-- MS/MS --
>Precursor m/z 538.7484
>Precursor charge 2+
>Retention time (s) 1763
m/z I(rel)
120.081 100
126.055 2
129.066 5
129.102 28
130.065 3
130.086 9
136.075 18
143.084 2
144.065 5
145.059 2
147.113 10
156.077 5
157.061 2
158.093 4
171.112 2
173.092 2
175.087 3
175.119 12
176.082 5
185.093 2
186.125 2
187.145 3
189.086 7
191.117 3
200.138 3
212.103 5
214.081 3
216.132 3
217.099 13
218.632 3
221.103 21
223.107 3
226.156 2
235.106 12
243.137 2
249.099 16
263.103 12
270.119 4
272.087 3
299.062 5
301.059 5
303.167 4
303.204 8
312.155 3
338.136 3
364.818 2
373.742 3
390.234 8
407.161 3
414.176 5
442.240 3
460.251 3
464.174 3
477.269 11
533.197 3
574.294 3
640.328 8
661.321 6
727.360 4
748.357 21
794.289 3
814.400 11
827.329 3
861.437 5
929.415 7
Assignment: FDSSYSSGVK - 99%
Calculated mass: 1075.4822 Da | Explained intensity: 52% | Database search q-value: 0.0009 | Observed mass: 1075.482 Da | Residues whose order the peaks leave open: G8-V9
Labelled peaks: Imm-F (120.081); y1-H2O (129.102); y1-NH3 (130.086); Imm-Y (136.075); SG internal (145.059); y1 (147.113); a2 (235.106); b2 (263.103); y3 (303.204); y6-NH3²⁺ (312.155); SSY internal (338.136); y4 (390.234); y5 (477.269); y6 (640.328); y7 (727.360); y8 (814.400); y9 (929.415)

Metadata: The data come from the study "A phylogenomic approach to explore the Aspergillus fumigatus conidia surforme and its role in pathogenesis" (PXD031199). Digestion protease: trypsin. Measurements were performed with Q Exactive HF as the instrument.